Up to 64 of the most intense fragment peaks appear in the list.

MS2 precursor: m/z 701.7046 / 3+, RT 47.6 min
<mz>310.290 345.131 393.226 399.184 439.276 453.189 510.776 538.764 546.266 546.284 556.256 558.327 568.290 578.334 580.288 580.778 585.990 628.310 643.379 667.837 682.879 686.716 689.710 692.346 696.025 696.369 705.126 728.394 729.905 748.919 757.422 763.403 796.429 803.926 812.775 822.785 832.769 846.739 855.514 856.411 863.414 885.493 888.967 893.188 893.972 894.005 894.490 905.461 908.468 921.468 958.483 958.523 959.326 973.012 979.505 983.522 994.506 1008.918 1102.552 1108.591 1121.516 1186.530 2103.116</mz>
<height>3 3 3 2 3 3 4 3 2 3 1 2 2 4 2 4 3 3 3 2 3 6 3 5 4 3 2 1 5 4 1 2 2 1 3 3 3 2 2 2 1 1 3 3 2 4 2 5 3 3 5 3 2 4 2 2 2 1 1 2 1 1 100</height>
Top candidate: STKDNVPLIDVTQH[Carbamidomethyl]GFFK (speculative)
What each peak is: 2103.12 (parent+) | 729.91 (y12++) | 905.46 (b16++) | 692.35 (y5+) | 510.78 (y8++) | 696.03 (parent-NH3+++) | 628.31 (b6-NH3+) | 921.47 (y7+) | 893.97 (y15++) | 568.29 (y9++) | 546.27 (b5+)

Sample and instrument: Material from Arabidopsis thaliana was analysed. Seedling proteins extracted in sucrose/Tris buffer, anti-GFP magnetic bead immunoprecipitation, DTT reduction, iodoacetamide alkylation, trypsin digestion; Easy-nLC 1200 coupled to timsTOF Pro LC-MS/MS. Sample conditions: material: seedlings; time: 10 days; extract: anti-GFP immunoprecipitation. Protein cleavage by trypsin. Tandem mass spectra were obtained on timsTOF Pro by means of CID fragmentation.